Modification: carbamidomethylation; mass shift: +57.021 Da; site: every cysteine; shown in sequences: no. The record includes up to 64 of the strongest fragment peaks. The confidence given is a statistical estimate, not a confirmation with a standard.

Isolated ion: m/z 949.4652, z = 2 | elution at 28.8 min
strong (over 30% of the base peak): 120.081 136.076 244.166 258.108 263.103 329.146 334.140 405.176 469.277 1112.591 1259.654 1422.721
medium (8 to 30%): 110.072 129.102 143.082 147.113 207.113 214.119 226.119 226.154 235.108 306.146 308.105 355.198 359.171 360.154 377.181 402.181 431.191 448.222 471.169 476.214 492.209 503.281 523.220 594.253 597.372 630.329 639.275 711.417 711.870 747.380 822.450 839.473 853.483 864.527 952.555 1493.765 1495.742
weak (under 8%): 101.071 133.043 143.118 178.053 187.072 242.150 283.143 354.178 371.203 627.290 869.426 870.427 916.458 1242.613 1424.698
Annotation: imm(Q) = 101.071, imm(F) = 120.081, y1-H2O = 129.102, imm(C(cam)) = 133.043, imm(Y) = 136.076, internal-AA = 143.082, y1 = 147.113, internal-DA = 187.072, internal-AAA = 214.119, internal-PQ = 226.119, y2-H2O = 226.154, a2 = 235.108, internal-LQ = 242.150, y2 = 244.166, internal-DAA = 258.108, b2 = 263.103, a3 = 306.146, internal-FC = 308.105, internal-DAAA = 329.146, b3 = 334.140, y3-NH3 = 355.198, internal-QNK = 371.203, a4 = 377.181, internal-CLQ = 402.181, b4 = 405.176, a5 = 448.222, y4 = 469.277, internal-YFC = 471.169, b5 = 476.214, y5 = 597.372, y10++ = 630.329, b6 = 639.275, y6 = 711.417, y11++ = 711.870, y12++ = 747.380, y7-NH3 = 822.450, y7 = 839.473, y8 = 952.555, y9 = 1112.591, y10 = 1259.654, y11 = 1422.721, y12 = 1493.765
Best candidate: FDAAAYFCLQNKPQPK
Confidence in the match: 0.99
Modifications: only the fixed ones
Molecular formula: C87H128N22O24S
Bond coverage: 13 of 15
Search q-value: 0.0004
Precursor neutral mass: 1896.916 Da

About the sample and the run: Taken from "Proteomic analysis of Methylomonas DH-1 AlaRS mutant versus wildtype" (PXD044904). Taxon: Methylomonas sp. Cell lysate proteins (100 µg) in TEAB reduced with DTT, alkylated with IAA, trypsin-digested, desalted on Oasis HLB; nanoLC on PepMap C18 50 cm, 130 min gradient; Q Exactive Plus positive mode, data-dependent top 12. Recorded for this sample: strain: DH-1; material: cells; medium: nitrate mineral salts medium with 20% methane. The proteins underwent trypsin digestion. Setup: Q Exactive Plus, HCD.